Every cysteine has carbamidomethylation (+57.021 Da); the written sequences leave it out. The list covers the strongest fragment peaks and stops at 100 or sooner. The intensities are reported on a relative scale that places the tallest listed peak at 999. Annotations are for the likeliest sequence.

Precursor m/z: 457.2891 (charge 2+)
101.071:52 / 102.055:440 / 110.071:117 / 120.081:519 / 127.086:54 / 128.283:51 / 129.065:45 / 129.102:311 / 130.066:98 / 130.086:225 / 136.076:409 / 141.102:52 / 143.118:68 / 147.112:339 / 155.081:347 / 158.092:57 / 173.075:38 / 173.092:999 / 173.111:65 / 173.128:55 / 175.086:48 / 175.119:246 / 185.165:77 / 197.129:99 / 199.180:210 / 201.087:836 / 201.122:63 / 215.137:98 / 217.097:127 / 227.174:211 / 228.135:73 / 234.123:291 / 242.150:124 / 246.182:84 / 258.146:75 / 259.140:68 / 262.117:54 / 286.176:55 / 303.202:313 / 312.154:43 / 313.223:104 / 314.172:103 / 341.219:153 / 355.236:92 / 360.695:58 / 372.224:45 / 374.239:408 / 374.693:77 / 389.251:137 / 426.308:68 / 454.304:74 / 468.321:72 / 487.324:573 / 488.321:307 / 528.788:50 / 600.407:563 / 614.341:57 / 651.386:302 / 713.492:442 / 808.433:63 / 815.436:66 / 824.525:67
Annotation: 147.112 y1 +K, 246.182 y2 +V, 303.202 y3 +G, 374.239 y4 +A, 487.324 y5 +L, 600.407 y6 +I, 713.492 y7 +I, 201.087 b2 +AE, 314.172 b3 +I, 129.102 y1-H2O, 130.086 y1-NH3, 824.525 y8-H2O, 173.092 a2, 286.176 a3, 101.071 internal-AG-CO, 129.065 internal-AG, 199.180 internal-II-CO, 227.174 internal-II, 228.135 internal-AGV, 242.150 internal-LAG, 341.219 internal-LAGV, 355.236 internal-ILAG, 102.055 Imm-E
Interpretation: AEIILAGVK
Certainty: almost certain, 99%
Mods: none
Mass error: -0.8 ppm
Explained intensity: 59%
Cleavages seen: 7 of 8
Protein's organism: Cupriavidus metallidurans
Precursor neutral mass: 912.564 Da
Order not shown by the fragments: A1-E2

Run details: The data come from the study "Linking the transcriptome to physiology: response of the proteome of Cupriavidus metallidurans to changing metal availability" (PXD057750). Organism(s): Cupriavidus metallidurans CH34. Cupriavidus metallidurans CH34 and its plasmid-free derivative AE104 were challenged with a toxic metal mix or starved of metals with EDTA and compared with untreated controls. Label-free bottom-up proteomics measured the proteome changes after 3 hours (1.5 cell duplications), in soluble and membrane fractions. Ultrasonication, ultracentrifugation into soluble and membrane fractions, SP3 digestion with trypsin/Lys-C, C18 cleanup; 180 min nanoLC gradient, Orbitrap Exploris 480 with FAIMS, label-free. Experimental condition: medium: Tris-buffered mineral salt medium with sodium gluconate. Proteolysis: trypsin. Fragment spectra were generated by HCD and measured on Orbitrap Exploris 480.